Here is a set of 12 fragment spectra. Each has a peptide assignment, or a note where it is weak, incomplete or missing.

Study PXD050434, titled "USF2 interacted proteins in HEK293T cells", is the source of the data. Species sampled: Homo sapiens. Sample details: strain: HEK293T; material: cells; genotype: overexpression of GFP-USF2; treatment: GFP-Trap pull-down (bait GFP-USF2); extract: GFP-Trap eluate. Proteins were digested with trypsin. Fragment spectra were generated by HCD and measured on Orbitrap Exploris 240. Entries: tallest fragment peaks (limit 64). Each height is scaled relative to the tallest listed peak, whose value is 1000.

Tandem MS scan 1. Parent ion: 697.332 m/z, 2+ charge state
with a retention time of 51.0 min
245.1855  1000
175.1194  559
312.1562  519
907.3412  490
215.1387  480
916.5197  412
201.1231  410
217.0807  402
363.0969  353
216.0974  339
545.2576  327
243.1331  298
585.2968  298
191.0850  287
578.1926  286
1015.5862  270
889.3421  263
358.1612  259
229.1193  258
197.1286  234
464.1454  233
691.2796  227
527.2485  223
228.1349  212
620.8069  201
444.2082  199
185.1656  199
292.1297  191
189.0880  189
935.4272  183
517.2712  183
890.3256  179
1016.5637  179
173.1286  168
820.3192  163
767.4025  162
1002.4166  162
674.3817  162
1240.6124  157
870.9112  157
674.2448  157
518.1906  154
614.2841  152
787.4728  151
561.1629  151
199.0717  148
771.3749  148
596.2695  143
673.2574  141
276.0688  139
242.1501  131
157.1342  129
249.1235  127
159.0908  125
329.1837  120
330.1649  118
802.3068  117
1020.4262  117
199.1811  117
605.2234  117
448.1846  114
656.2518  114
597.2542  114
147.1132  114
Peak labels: 189.0880 [a2], 199.0717 [b2-H2O], 217.0807 [b2], 245.1855 [y2], 312.1562 [b3-H2O], 329.1837 [TIN internal], 330.1649 [b3], 358.1612 [DIE internal], 363.0969 [SC(+57.02)D internal], 444.2082 [b4], 464.1454 [TSC(+57.02)D internal], 518.1906 [C(+57.02)DIE internal], 527.2485 [b5-H2O], 545.2576 [b5], 889.3421 [b8-H2O], 890.3256 [b8-NH3], 907.3412 [b8], 1002.4166 [b9-H2O], 1020.4262 [b9]
Best candidate: DTINTSC(+57.02)DIELL, probability 99%
Modified residues: carbamidomethylation on C7; Species: Homo sapiens

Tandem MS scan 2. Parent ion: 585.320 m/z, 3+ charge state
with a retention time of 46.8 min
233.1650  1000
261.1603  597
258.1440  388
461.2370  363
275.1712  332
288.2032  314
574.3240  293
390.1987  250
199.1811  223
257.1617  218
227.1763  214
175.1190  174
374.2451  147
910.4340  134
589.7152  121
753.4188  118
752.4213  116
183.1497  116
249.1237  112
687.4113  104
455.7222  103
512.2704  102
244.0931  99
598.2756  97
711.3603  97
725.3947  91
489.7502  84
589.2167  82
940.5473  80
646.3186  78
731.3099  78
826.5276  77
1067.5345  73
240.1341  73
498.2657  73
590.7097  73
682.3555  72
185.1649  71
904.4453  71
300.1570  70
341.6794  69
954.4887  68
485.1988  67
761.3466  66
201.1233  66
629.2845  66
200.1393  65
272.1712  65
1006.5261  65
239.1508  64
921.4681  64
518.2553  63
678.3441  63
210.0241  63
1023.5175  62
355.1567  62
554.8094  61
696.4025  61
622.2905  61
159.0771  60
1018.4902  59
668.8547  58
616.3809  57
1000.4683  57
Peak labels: 233.1650 [a2], 257.1617 [y2-H2O], 258.1440 [y2-NH3], 261.1603 [b2], 275.1712 [y2], 374.2451 [b3], 461.2370 [y8-NH3 2+], 485.1988 [y4], 518.2553 [y9-NH3 2+], 598.2756 [y5], 682.3555 [y12-NH3 2+], 711.3603 [y6], 921.4681 [y8-NH3]
Best candidate: IFLLTNNNLLLADQK and an aluminium ion in place of three protons (+23.958 Da), position not fixed by the fragments, probability 40%; or anything else, probability 60%

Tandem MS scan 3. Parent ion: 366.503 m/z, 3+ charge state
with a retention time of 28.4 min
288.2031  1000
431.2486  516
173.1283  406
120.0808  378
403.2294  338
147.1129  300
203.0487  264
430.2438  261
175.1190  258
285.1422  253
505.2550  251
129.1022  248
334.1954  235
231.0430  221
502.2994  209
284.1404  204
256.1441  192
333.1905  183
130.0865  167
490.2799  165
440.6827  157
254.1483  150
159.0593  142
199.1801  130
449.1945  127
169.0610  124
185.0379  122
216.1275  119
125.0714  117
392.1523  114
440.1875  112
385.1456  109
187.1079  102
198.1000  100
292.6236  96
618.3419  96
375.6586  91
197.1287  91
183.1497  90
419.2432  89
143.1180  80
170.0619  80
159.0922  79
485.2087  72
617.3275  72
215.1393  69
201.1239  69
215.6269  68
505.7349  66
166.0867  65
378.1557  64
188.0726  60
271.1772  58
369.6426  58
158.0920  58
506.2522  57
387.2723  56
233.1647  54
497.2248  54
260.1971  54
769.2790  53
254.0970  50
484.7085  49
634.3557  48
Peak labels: 120.0808 [imm. F], 129.1022 [y1-H2O], 130.0865 [y1-NH3], 147.1129 [y1], 173.1283 [a2], 201.1239 [b2], 375.6586 [y7 2+], 440.1875 [y8-H2O 2+], 440.6827 [y8-NH3 2+], 449.1945 [y8 2+], 497.2248 [y9-NH3 2+], 505.7349 [y9 2+]
Best candidate: SLFPEGNPAK and a calcium ion in place of two protons (+37.947 Da), position not fixed by the fragments, probability 40%; or anything else, probability 60%

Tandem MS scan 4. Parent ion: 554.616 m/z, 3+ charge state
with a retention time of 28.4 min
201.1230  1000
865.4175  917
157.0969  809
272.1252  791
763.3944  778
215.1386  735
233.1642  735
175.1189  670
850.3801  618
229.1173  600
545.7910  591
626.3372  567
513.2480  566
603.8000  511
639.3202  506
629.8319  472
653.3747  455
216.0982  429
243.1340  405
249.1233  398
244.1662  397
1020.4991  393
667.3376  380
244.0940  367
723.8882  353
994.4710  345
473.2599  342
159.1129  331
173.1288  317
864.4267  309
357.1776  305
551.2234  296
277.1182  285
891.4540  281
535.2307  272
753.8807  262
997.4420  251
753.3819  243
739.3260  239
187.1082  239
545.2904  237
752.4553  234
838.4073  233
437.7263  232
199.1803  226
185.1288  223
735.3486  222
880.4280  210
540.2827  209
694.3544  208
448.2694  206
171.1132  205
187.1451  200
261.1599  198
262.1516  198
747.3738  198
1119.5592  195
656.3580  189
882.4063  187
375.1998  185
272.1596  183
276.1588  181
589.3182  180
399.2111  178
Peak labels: 157.0969 [b2], 175.1189 [y1], 272.1252 [b3], 272.1596 [LAS internal], 357.1776 [VEQ internal], 399.2111 [y3], 513.2480 [y4], 603.8000 [y10 2+], 626.3372 [y5], 639.3202 [y11 2+], 735.3486 [b14-H2O 2+], 753.3819 [y13 2+], 753.8807 [y13 2+ M+1], 763.3944 [y6], 882.4063 [b9-NH3], 891.4540 [y7], 1020.4991 [y8], 1119.5592 [y9]
Best candidate: GVDLASVEQHINSHR, probability 99%
Modified residues: none; Species: Homo sapiens

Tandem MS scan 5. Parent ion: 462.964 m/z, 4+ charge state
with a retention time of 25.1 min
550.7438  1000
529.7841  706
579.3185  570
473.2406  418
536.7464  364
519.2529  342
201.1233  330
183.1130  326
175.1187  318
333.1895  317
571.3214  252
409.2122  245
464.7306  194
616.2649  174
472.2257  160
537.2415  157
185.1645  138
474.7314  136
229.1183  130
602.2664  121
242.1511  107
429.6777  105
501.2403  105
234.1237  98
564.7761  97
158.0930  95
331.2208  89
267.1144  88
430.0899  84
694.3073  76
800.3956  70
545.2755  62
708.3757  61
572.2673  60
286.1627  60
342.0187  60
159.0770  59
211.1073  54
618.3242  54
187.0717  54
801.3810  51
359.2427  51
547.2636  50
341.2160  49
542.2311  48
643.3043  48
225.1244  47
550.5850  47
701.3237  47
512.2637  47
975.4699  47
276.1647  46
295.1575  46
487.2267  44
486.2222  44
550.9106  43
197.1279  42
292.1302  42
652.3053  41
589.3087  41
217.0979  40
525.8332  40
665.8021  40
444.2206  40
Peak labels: -
Best candidate: unknown

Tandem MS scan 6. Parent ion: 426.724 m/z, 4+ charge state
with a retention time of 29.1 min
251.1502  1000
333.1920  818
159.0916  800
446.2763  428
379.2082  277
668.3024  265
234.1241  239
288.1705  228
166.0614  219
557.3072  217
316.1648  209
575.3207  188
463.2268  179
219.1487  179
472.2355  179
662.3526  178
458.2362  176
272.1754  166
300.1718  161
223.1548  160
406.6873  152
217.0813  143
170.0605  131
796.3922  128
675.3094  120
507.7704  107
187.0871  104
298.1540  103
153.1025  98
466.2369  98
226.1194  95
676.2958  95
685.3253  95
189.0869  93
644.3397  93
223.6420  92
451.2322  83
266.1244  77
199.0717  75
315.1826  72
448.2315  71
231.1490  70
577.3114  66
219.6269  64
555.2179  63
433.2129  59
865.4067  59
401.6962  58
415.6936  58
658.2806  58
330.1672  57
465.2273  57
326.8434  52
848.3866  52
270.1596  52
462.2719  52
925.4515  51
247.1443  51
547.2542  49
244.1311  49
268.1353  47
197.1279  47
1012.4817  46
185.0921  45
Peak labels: 159.0916 [imm. W], 189.0869 [SE-CO internal], 199.0717 [SE-H2O internal], 217.0813 [SE internal], 219.1487 [FV-CO internal], 223.1548 [a2], 223.6420 [y3 2+], 244.1311 [DK internal], 247.1443 [FV internal], 251.1502 [b2], 266.1244 [HQ internal], 268.1353 [b5-H2O 2+], 272.1754 [LW-CO internal], 300.1718 [LW internal], 315.1826 [y2-H2O], 316.1648 [y2-NH3], 330.1672 [SEL internal], 333.1920 [y2], 379.2082 [b3], 446.2763 [y3], 448.2315 [b4-H2O], 462.2719 [KFVS internal], 463.2268 [b8-H2O 2+], 466.2369 [b4], 472.2355 [b8 2+], 557.3072 [y4-H2O], 575.3207 [y4], 644.3397 [y5-H2O], 662.3526 [y5], 668.3024 [b6], 796.3922 [b7], 925.4515 [b8-H2O]
Best candidate: LHQSSDKFVSELWK, probability 99%
Modified residues: none; Species: Homo sapiens

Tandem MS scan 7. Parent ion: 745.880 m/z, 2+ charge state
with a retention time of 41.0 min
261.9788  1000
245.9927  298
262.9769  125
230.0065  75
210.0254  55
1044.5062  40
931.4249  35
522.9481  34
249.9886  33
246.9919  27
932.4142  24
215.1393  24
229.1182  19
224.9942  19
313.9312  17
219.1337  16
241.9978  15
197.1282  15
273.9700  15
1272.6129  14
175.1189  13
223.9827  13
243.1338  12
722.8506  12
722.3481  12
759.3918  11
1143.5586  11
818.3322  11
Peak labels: 219.1337 [y2], 818.3322 [b7], 931.4249 [b8], 1044.5062 [b9], 1143.5586 [b10], 1272.6129 [b11]
Best candidate: LKDC(+57.02)GEDLLVEIS, probability 85%; or anything else, probability 15%
Modified residues: carbamidomethylation on C4; Species: Homo sapiens

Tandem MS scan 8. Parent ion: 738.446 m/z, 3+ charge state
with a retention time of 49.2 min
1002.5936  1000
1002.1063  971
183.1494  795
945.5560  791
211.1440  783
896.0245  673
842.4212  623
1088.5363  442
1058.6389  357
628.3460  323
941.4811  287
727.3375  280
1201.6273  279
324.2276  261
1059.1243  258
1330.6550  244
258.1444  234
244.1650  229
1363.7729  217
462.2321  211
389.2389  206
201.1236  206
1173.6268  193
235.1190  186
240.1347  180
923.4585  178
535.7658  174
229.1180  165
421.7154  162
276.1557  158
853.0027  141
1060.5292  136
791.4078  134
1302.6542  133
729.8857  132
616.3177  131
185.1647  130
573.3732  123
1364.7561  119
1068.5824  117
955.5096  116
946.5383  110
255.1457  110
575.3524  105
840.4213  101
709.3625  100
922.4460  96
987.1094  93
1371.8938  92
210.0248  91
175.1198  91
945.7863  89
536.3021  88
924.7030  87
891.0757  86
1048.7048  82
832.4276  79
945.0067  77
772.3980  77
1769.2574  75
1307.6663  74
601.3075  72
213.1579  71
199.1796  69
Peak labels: 175.1198 [y1], 183.1494 [a2], 185.1647 [LV-CO internal], 211.1440 [b2], 213.1579 [LV internal], 240.1347 [VSA-H2O internal], 255.1457 [y2-NH3], 258.1444 [VSA internal], 324.2276 [b3], 421.7154 [y7 2+], 573.3732 [b11 2+], 616.3177 [y5], 842.4212 [y7], 896.0245 [y16 2+], 945.5560 [y17 2+], 955.5096 [y8], 1002.1063 [y18 2+], 1058.6389 [y19 2+], 1068.5824 [y9], 1363.7729 [y12], 1371.8938 [b13]
Best candidate: PLLVSALRPVVLLPEC(+57.02)LAPR, probability 99%
Modified residues: carbamidomethylation on C16; Species: Homo sapiens

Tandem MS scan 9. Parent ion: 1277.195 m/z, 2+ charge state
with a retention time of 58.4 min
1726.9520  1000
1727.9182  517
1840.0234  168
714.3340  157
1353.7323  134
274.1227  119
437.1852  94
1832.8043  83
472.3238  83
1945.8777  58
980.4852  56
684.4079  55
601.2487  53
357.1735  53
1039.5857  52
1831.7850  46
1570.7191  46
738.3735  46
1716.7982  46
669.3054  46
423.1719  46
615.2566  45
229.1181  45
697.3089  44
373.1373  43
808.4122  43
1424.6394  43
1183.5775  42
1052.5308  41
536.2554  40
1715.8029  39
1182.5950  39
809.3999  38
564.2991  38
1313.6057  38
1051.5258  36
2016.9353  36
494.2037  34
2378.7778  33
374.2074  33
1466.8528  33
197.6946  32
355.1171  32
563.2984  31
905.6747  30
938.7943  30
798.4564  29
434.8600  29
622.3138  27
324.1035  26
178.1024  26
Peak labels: 229.1181 [b2], 373.1373 [EEN internal], 374.2074 [IPY internal], 472.3238 [y4], 601.2487 [b5], 684.4079 [y6], 697.3089 [b6-NH3], 714.3340 [b6], 798.4564 [y7], 809.3999 [b7-H2O], 1039.5857 [y9], 1182.5950 [b10-H2O], 1183.5775 [b10-NH3], 1353.7323 [y12], 1466.8528 [y13], 1726.9520 [y15], 1840.0234 [y16]
Best candidate: VEEENIIPYITNVLQNPDLALR, probability 90%
Modified residues: none; Species: Homo sapiens

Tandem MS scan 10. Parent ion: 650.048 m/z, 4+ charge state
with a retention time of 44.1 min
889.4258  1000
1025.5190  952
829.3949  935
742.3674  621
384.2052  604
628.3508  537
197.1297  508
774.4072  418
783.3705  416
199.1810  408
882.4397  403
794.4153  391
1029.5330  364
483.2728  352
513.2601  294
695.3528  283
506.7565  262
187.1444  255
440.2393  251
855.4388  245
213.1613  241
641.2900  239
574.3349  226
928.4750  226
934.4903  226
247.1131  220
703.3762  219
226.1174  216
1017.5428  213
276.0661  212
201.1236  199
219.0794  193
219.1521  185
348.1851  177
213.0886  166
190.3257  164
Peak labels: 219.1521 [a2], 348.1851 [b6 2+], 384.2052 [b3], 483.2728 [b4], 513.2601 [y9 2+], 695.3528 [b6], 742.3674 [y6], 794.4153 [b7], 829.3949 [y7], 928.4750 [y8], 1025.5190 [y9]
Best candidate: VFHVPDVADMDC(+57.02)WPVSPEFGHR, probability 90%
Modified residues: carbamidomethylation on C12; Species: Homo sapiens

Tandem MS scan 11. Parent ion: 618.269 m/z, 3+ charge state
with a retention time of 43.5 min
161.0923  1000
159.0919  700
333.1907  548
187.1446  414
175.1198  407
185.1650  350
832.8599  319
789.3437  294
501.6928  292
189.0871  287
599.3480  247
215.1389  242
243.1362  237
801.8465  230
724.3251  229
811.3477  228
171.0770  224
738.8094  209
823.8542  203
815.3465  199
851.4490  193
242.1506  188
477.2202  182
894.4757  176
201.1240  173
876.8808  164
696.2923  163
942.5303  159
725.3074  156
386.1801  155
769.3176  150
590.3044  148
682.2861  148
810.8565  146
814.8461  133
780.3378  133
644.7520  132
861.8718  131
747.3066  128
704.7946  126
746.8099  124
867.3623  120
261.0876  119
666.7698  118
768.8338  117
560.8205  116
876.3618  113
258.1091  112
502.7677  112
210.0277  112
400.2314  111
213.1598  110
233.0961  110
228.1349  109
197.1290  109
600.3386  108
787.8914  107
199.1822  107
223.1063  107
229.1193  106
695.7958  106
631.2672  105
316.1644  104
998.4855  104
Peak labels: 159.0919 [imm. W], 161.0923 [a2], 171.0770 [b2-H2O], 189.0871 [b2], 223.1063 [y3-NH3 2+], 228.1349 [GLG internal], 258.1091 [b3-H2O], 316.1644 [y2-NH3], 333.1907 [y2], 666.7698 [y11-H2O 2+], 780.3378 [y14-H2O 2+], 789.3437 [y14 2+], 823.8542 [y15-H2O 2+], 832.8599 [y15 2+], 867.3623 [y16-H2O 2+]
Best candidate: TSSGLGGSTTDFLEEWK, carrying a calcium ion in place of two protons (+37.947 Da) at an undetermined site, probability 40%; or anything else, probability 60%

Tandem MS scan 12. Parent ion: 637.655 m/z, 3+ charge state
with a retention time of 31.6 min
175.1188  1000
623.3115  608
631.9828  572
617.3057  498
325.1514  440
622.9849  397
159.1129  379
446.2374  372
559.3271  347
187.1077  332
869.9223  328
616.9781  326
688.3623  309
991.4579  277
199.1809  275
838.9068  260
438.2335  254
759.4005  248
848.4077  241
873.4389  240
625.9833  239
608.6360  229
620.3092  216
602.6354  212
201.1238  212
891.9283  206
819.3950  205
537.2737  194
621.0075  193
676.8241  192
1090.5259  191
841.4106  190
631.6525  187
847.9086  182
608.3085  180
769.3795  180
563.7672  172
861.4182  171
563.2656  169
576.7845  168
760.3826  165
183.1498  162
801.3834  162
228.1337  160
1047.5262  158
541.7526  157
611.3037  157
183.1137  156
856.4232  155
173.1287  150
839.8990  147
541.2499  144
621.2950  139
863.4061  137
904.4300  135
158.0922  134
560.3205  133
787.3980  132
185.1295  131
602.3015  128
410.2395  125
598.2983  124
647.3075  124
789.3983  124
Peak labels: 158.0922 [y1-NH3], 175.1188 [y1], 446.2374 [y4], 559.3271 [y5], 576.7845 [b10 2+], 631.6525 [p-H2O 3+], 631.9828 [p-NH3 3+], 676.8241 [b12 2+], 688.3623 [y6], 759.4005 [y7], 760.3826 [b14-NH3 2+], 841.4106 [y15 2+], 856.4232 [y8-NH3], 873.4389 [y8], 891.9283 [y16 2+]
Best candidate: KTTLQVDTLNAELAAER with a calcium ion in place of two protons (+37.947 Da) (unlocalised), probability 90%
Species: Homo sapiens